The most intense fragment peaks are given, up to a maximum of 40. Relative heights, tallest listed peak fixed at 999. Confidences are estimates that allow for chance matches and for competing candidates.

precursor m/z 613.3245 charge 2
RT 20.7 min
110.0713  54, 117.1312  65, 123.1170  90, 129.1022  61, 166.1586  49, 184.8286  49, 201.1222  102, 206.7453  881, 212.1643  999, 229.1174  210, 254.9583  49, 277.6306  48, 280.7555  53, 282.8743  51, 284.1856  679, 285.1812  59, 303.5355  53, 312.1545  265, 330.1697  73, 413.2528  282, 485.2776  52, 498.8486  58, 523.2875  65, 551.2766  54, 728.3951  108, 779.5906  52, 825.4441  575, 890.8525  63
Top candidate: IDTAPPENIQK
Match confidence: probable
Elemental formula: C53H88N14O19
Explained intensity: 28%
Cleavages seen: 4 of 10
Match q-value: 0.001
Source protein: CobW/HypB/UreG nucleotide-binding domain-containing protein (PF0547, Q8U3C3)
Protein's organism: Pyrococcus furiosus
Precursor neutral mass: 1224.634 Da
Order not shown by the fragments: I1-D2, P6-K11
Fragment ions:
110.0713  54 "unassigned", 117.1312  65 "unassigned", 123.1170  90 "unassigned", 129.1022  61 "y1-H2O", 166.1586  49 "unassigned", 184.8286  49 "unassigned", 201.1222  102 "a2", 206.7453  881 "unassigned", 212.1643  999 "unassigned", 229.1174  210 "b2", 254.9583  49 "unassigned", 277.6306  48 "unassigned", 280.7555  53 "unassigned", 282.8743  51 "unassigned", 284.1856  679 "unassigned", 285.1812  59 "unassigned", 303.5355  53 "unassigned", 312.1545  265 "b3-H2O", 330.1697  73 "b3", 413.2528  282 "unassigned", 485.2776  52 "y4-NH3", 498.8486  58 "unassigned", 523.2875  65 "unassigned", 551.2766  54 "unassigned", 728.3951  108 "y6", 779.5906  52 "unassigned", 825.4441  575 "y7", 890.8525  63 "unassigned"

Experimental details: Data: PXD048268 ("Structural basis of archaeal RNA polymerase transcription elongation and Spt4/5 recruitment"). organism=Pyrococcus furiosus. Conditions of this sample: strain: HisOnly; material: His-tag affinity eluate from cell lysate; genotype: plasmid expressing 6xHis-tag only; treatment: pulldown bait: His-tag only (control); time: 12 hours growth; medium: half-strength SME with yeast extract, peptone, pyruvate; setting: 95 °C, anaerobic. Proteins were subjected to digestion with trypsin. Mass spectrometer used: Q Exactive HF.